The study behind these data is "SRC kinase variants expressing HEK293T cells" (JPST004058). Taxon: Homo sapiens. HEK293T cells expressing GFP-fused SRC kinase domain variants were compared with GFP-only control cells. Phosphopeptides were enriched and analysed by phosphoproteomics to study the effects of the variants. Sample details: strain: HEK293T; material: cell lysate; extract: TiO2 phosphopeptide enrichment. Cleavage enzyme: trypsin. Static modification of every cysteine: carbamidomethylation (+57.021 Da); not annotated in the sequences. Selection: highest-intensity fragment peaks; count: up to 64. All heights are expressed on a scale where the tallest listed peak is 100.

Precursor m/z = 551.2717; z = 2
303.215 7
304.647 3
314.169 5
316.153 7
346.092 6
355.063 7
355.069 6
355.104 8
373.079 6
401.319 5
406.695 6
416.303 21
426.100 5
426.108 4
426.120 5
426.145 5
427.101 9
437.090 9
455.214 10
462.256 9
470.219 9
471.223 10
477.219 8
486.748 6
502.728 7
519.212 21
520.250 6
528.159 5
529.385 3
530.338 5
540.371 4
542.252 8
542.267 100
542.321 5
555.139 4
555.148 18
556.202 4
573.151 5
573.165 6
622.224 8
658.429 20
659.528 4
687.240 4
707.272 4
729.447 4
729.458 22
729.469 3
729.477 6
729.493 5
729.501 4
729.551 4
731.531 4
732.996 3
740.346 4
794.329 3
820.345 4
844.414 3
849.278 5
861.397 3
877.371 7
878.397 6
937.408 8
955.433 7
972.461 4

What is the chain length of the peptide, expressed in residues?
The peptide has 8 residues.

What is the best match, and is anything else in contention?
EY[Phospho]AEIIRK
ID confidence: 99%
Competing matches: none

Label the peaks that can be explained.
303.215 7 y2
304.647 3 unknown
314.169 5 unknown
316.153 7 unknown
346.092 6 unknown
355.063 7 unknown
355.069 6 b2-H2O
355.104 8 unknown
373.079 6 b2
401.319 5 unknown
406.695 6 unknown
416.303 21 y3
426.100 5 unknown
426.108 4 b3-H2O
426.120 5 unknown
426.145 5 unknown
427.101 9 unknown
437.090 9 unknown
455.214 10 unknown
462.256 9 unknown
470.219 9 unknown
471.223 10 unknown
477.219 8 unknown
486.748 6 y7++
502.728 7 unknown
519.212 21 unknown
520.250 6 unknown
528.159 5 unknown
529.385 3 y4
530.338 5 unknown
540.371 4 unknown
542.252 8 unknown
542.267 100 parent-H2O++
542.321 5 unknown
555.139 4 unknown
555.148 18 b4-H2O
556.202 4 unknown
573.151 5 unknown
573.165 6 b4
622.224 8 unknown
658.429 20 y5
659.528 4 unknown
687.240 4 unknown
707.272 4 unknown
729.447 4 unknown
729.458 22 y6
729.469 3 unknown
729.477 6 unknown
729.493 5 unknown
729.501 4 unknown
729.551 4 unknown
731.531 4 unknown
732.996 3 unknown
740.346 4 unknown
794.329 3 unknown
820.345 4 unknown
844.414 3 unknown
849.278 5 unknown
861.397 3 unknown
877.371 7 unknown
878.397 6 unknown
937.408 8 b7-H2O
955.433 7 b7
972.461 4 unknown

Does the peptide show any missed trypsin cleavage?
1 altogether: after R7.

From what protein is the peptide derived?
Ubiquitin-conjugating enzyme E2 R2 (UBE2R2, Q712K3), residues 160 to 167.

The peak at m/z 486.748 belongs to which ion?
The identity of the m/z 486.748 peak is y7++: the last 7 residues (YAEIIRK), charge 2+.